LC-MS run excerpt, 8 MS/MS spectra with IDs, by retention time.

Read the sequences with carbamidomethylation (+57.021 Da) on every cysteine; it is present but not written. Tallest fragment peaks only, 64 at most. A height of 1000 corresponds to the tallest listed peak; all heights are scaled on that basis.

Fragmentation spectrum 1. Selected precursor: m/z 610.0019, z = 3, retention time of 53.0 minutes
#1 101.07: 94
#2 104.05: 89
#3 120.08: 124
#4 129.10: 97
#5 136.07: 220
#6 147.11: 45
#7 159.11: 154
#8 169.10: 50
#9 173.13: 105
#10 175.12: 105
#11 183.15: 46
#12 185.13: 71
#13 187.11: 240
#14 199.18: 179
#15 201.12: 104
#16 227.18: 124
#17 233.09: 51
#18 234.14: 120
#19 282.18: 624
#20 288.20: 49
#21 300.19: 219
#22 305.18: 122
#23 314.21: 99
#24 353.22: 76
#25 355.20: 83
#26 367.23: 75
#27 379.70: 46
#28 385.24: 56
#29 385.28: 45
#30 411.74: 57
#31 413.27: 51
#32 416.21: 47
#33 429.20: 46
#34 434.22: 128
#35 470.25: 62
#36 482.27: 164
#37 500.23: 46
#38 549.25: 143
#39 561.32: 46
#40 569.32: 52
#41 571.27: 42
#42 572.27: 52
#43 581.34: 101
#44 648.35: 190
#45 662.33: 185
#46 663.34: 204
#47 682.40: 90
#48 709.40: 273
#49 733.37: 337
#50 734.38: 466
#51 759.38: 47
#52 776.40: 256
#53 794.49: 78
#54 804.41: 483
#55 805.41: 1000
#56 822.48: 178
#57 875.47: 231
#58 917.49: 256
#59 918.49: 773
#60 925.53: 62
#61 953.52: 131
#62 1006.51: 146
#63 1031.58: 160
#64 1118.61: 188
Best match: RVPEVQLMVQSSWLR (confident)
Monoisotopic mass: 1826.9825 Da
Assigned peaks: 175.12 y1, 288.20 y2, 561.32 y4, 648.35 y5, 776.40 y6, 875.47 y7, 1006.51 y8, 482.27 b4, 581.34 b5, 709.40 b6, 355.20 b6 2+, 822.48 b7, 411.74 b7 2+, 953.52 b8, 759.38 y6-NH3, 379.70 y6-H2O 2+, 120.08 b2-NH3 2+, 794.49 a7, 925.53 a8, 101.07 Imm-Q, 104.05 Imm-M
Probable second peptide in the scan: VSILAAIDEASK, 2+, precursor 608.84. Ions: 147.11 y1, 187.11 b2, 234.14 y2, 300.19 b3, 305.18 y3, 413.27 b4, 434.22 y4, 549.25 y5, 662.33 y6, 733.37 y7, 804.41 y8, 917.49 y9

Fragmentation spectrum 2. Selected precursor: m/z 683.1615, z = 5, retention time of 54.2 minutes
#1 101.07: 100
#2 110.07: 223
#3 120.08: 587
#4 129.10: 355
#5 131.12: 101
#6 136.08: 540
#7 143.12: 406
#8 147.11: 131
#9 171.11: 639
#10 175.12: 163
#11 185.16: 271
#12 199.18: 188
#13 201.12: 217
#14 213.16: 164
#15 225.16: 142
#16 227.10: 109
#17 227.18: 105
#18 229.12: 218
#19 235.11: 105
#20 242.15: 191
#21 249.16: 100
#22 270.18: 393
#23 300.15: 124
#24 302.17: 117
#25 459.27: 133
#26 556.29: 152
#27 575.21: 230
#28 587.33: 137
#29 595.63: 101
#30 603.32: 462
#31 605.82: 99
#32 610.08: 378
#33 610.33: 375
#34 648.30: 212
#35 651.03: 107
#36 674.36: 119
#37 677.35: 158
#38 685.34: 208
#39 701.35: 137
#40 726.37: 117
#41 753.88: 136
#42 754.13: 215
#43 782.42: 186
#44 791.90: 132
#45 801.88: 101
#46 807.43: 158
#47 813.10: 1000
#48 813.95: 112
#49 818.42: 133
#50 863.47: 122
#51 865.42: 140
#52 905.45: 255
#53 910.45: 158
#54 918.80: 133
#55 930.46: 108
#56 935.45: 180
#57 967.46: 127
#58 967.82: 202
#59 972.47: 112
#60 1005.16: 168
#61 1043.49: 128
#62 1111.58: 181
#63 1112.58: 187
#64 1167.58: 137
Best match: VAVIQFSDDPRVEFLLNVHSSKDEVQNAVR (fairly confident)
Monoisotopic mass: 3410.7583 Da
Assigned peaks: 175.12 y1, 459.27 y4, 587.33 y5, 930.46 y8, 685.34 y12 2+, 791.90 y14 2+, 813.10 y21 3+, 918.80 y24 3+, 967.82 y25 3+, 171.11 b2, 270.18 b3, 726.37 y13-NH3 2+, 143.12 a2, 101.07 Imm-Q, 110.07 Imm-H, 120.08 Imm-F

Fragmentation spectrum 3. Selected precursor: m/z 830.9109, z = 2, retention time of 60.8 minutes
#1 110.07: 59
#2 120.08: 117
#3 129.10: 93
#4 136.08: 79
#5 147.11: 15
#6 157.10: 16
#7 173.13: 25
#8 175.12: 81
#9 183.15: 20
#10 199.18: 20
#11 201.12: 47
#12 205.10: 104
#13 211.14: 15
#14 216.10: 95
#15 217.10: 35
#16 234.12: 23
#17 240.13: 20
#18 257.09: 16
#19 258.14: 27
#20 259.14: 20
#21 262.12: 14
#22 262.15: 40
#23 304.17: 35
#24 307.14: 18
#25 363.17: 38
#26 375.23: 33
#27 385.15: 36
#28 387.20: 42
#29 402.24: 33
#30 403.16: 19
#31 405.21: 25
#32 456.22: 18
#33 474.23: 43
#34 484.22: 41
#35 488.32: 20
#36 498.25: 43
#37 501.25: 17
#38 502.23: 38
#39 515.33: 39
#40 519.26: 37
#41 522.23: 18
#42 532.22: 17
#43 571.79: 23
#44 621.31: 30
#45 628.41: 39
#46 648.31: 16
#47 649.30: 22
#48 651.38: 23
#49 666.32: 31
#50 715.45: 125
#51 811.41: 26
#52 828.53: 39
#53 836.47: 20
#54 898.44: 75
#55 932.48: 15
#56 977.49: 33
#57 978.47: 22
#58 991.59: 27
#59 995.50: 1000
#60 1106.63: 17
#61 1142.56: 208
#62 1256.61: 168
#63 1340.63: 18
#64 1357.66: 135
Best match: FGVTNFPSCYLLSR (confident)
Monoisotopic mass: 1659.8079 Da
Assigned peaks: 175.12 y1, 262.15 y2, 375.23 y3, 488.32 y4, 651.38 y5, 811.41 y6, 898.44 y7, 995.50 y8, 498.25 y8 2+, 1142.56 y9, 571.79 y9 2+, 1256.61 y10, 1357.66 y11, 205.10 b2, 304.17 b3, 405.21 b4, 519.26 b5, 666.32 b6, 977.49 y8-H2O, 978.47 y8-NH3, 1340.63 y11-NH3, 387.20 b4-H2O, 501.25 b5-H2O, 502.23 b5-NH3, 648.31 b6-H2O, 649.30 b6-NH3, 129.10 internal-GV-CO, 157.10 internal-GV, 173.13 internal-VT-CO, 201.12 internal-VT, 216.10 internal-TN, 234.12 internal-NF-CO, 240.13 internal-GVT-H2O, 258.14 internal-GVT, 262.12 internal-NF, 363.17 internal-TNF, 120.08 Imm-F, 136.08 Imm-Y

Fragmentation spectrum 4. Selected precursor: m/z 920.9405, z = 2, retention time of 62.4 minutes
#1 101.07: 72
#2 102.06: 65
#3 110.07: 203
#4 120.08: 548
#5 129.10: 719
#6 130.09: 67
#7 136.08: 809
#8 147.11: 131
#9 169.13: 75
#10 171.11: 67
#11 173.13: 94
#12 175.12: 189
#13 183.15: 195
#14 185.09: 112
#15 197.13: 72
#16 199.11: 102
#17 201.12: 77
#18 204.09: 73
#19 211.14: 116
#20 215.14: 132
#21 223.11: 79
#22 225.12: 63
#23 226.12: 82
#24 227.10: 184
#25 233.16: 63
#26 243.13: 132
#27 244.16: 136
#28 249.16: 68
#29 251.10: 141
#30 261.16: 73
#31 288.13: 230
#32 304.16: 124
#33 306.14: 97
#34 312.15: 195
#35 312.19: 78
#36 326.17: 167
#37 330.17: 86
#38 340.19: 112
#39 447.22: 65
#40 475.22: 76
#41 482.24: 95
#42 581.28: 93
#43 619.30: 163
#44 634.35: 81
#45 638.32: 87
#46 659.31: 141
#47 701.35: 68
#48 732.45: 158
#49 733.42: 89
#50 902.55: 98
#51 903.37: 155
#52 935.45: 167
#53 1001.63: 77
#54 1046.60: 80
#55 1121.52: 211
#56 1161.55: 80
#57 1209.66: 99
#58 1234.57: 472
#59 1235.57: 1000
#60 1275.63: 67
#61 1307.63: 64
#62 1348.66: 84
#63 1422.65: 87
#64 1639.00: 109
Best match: ASFLDSVSNMAVHGMFK (fairly confident)
Monoisotopic mass: 1839.8648 Da
Assigned peaks: 147.11 y1, 482.24 y4, 619.30 y5, 1121.52 y10, 1307.63 y12, 1422.65 y13, 306.14 b3, 129.10 y1-H2O, 130.09 y1-NH3, 701.35 y6-NH3, 288.13 b3-H2O, 110.07 Imm-H, 120.08 Imm-F

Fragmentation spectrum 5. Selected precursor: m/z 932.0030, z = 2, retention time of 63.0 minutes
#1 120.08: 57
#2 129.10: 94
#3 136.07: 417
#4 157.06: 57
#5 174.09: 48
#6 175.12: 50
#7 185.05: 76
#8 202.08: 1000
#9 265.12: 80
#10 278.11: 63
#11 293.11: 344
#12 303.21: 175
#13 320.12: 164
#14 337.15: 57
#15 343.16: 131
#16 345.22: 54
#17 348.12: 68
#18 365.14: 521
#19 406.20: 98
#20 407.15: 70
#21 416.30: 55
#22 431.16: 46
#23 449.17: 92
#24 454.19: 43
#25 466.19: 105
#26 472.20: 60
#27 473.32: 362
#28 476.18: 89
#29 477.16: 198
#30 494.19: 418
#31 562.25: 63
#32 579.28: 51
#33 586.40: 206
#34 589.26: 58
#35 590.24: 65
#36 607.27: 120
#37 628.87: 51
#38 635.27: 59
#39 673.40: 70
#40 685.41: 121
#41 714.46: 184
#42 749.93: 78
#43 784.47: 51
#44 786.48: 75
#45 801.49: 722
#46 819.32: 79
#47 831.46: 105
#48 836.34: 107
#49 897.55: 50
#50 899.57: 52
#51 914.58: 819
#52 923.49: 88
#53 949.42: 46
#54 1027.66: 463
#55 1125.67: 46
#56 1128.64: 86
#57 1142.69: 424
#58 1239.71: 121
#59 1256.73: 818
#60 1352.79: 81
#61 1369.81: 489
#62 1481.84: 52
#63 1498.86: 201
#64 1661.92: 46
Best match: SNYELNDILSQLGIRK (confident)
Monoisotopic mass: 1861.9898 Da
Assigned peaks: 303.21 y2, 416.30 y3, 473.32 y4, 586.40 y5, 714.46 y6, 801.49 y7, 914.58 y8, 1027.66 y9, 1142.69 y10, 1256.73 y11, 628.87 y11 2+, 1369.81 y12, 685.41 y12 2+, 1498.86 y13, 749.93 y13 2+, 1661.92 y14, 831.46 y14 2+, 202.08 b2, 365.14 b3, 494.19 b4, 607.27 b5, 836.34 b7, 949.42 b8, 129.10 y1-H2O, 784.47 y7-NH3, 897.55 y8-NH3, 1125.67 y10-NH3, 1239.71 y11-NH3, 1352.79 y12-NH3, 1481.84 y13-NH3, 185.05 b2-NH3, 348.12 b3-NH3, 476.18 b4-H2O, 477.16 b4-NH3, 589.26 b5-H2O, 590.24 b5-NH3, 819.32 b7-NH3, 174.09 a2, 337.15 a3, 466.19 a4, 579.28 a5, 923.49 parent-NH3 2+, 265.12 internal-YE-CO, 278.11 internal-NY, 293.11 internal-YE, 343.16 internal-LND, 406.20 internal-YEL, 407.15 internal-NYE, 472.20 internal-ELND, 136.07 Imm-Y

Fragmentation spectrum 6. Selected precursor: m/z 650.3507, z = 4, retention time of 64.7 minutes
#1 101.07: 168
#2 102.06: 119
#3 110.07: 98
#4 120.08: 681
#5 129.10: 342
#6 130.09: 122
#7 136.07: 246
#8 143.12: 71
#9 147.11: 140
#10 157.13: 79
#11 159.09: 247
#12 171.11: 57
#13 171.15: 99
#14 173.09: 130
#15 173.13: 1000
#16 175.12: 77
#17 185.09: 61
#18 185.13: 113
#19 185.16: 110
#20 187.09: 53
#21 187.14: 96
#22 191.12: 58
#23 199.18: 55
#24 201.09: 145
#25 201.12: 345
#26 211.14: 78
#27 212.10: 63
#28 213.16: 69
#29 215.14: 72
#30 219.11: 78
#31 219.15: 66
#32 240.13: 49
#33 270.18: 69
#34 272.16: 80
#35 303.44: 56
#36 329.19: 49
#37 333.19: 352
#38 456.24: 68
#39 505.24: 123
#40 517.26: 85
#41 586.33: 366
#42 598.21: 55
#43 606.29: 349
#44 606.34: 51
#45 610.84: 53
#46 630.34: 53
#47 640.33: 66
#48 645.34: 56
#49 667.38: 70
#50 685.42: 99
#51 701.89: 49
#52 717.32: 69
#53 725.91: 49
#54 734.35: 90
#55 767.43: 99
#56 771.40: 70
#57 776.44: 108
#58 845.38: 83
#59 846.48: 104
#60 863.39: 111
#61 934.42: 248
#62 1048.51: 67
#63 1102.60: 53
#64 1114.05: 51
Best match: SITTALDHKVSALLTLAEQTGDWK (fairly confident)
Monoisotopic mass: 2597.3701 Da
Assigned peaks: 147.11 y1, 333.19 y2, 505.24 y4, 606.29 y5, 734.35 y6, 863.39 y7, 934.42 y8, 201.12 b2, 725.91 b14 2+, 776.44 b15 2+, 129.10 y1-H2O, 130.09 y1-NH3, 717.32 y6-NH3, 845.38 y7-H2O, 456.24 b5-H2O, 767.43 b15-H2O 2+, 173.13 a2, 157.13 internal-AL-CO, 173.09 internal-TA, 185.13 internal-AL, 187.14 internal-IT-CO, 201.09 internal-AE, 215.14 internal-IT, 272.16 internal-SAL, 101.07 Imm-Q, 102.06 Imm-E, 110.07 Imm-H, 159.09 Imm-W

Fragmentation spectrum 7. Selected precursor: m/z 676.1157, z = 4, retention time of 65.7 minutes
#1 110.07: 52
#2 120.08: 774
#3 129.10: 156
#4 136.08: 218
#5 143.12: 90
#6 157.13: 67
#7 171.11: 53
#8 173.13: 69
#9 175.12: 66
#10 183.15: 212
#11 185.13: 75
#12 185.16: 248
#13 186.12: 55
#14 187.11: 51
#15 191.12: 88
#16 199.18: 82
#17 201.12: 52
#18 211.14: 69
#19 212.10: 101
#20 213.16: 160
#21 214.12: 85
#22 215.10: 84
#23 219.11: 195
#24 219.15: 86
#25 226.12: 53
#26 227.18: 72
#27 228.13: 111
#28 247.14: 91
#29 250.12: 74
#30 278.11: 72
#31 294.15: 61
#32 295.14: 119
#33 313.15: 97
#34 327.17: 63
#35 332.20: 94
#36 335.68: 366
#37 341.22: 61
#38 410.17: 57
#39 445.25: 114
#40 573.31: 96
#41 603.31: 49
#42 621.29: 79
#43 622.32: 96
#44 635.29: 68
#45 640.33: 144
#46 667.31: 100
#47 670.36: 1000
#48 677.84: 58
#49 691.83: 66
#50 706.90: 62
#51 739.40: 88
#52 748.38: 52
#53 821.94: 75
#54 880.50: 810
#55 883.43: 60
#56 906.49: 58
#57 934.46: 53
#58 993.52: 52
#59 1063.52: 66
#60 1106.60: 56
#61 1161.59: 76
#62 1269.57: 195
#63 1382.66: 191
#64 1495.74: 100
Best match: VDFSLSSDRDFILLNVPIPQAQAR (fairly confident)
Monoisotopic mass: 2700.4235 Da
Assigned peaks: 175.12 y1, 445.25 y4, 573.31 y5, 670.36 y6, 335.68 y6 2+, 880.50 y8, 215.10 b2, 1269.57 b11, 635.29 b11 2+, 1382.66 b12, 691.83 b12 2+, 1495.74 b13, 748.38 b13 2+, 327.17 y6-NH3 2+, 187.11 a2, 173.13 internal-SL-CO, 183.15 internal-PI-CO, 186.12 internal-NV-CO, 199.18 internal-IL-CO, 201.12 internal-SL, 211.14 internal-PI, 214.12 internal-NV, 226.12 internal-PQ, 227.18 internal-IL, 228.13 internal-LN, 341.22 internal-LLN, 120.08 Imm-F

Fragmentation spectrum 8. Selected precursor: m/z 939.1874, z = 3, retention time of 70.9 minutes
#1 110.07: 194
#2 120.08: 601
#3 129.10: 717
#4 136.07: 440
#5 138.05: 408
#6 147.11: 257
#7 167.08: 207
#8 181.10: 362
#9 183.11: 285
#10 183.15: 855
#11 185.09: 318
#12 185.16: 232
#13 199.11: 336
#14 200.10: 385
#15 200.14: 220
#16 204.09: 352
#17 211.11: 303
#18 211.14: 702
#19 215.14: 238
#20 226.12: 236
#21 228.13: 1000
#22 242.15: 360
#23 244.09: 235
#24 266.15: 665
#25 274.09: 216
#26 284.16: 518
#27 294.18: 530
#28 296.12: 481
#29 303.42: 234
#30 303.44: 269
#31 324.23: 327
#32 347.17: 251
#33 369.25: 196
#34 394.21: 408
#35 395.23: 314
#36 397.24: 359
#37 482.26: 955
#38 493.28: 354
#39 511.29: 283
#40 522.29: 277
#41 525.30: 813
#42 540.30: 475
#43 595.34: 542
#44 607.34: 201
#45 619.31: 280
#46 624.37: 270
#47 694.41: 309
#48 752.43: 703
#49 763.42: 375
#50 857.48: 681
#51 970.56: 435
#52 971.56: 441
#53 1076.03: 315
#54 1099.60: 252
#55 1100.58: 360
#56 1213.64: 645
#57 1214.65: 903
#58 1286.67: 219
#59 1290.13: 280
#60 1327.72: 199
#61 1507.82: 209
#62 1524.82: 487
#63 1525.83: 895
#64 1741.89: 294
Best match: LNPSVLQPILTDPTLNELYVISTFK (confident)
Monoisotopic mass: 2814.5419 Da
Assigned peaks: 147.11 y1, 294.18 y2, 395.23 y3, 482.26 y4, 595.34 y5, 694.41 y6, 857.48 y7, 970.56 y8, 1099.60 y9, 1213.64 y10, 1524.82 y13, 228.13 b2, 511.29 b5, 624.37 b6, 752.43 b7, 129.10 y1-H2O, 211.11 b2-NH3, 394.21 b4-H2O, 493.28 b5-H2O, 607.34 b6-NH3, 200.14 a2, 266.15 internal-PSV-H2O, 284.16 internal-PSV, 324.23 internal-PIL, 397.24 internal-PSVL, 525.30 internal-PSVLQ, 540.30 internal-PILTD, 120.08 Imm-F, 136.07 Imm-Y, 971.56 y8 13C, 1214.65 y10 13C, 1525.83 y13 13C

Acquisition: The protein sample was treated with trypsin for digestion. Instrument for these spectra: Q Exactive HF-X.